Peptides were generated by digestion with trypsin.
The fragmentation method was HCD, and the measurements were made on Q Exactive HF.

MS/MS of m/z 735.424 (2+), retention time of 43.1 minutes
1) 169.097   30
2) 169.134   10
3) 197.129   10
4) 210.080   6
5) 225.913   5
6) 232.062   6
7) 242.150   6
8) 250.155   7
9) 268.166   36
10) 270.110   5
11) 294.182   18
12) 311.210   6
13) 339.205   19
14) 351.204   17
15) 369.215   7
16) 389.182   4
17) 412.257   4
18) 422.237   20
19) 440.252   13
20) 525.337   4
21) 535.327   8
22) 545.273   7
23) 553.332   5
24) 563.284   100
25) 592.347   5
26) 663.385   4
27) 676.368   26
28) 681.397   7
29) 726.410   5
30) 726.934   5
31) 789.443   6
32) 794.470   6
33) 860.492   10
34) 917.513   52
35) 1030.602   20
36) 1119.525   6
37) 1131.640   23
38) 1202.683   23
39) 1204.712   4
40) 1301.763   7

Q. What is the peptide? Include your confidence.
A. APVATIGAILPGDFK
Conf.: 99%
Not ruled out: none found

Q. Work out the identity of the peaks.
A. b2 = 169.097 | internal-PV-CO = 169.134 | internal-PV = 197.129 | internal-IGA = 242.150 | b3-H2O = 250.155 | b3 = 268.166 | internal-PGD = 270.110 | y2 = 294.182 | a4 = 311.210 | b4 = 339.205 | internal-PVAT = 369.215 | a5 = 412.257 | b5-H2O = 422.237 | b5 = 440.252 | b6-H2O = 535.327 | y5-H2O = 545.273 | b6 = 553.332 | y5 = 563.284 | b7-H2O = 592.347 | b8-H2O = 663.385 | y6 = 676.368 | b8 = 681.397 | precursor-H2O 2+ = 726.410 | y7 = 789.443 | b9 = 794.470 | y8 = 860.492 | y9 = 917.513 | y10 = 1030.602 | y11 = 1131.640 | y12 = 1202.683 | y13 = 1301.763

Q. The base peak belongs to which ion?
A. m/z 563.284 is y5: the last 5 residues (PGDFK), charge 1+.

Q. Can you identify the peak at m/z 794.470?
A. The peak at m/z 794.470 is b9: the first 9 residues (APVATIGAI), charge 1+.

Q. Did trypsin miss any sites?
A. Count: 0.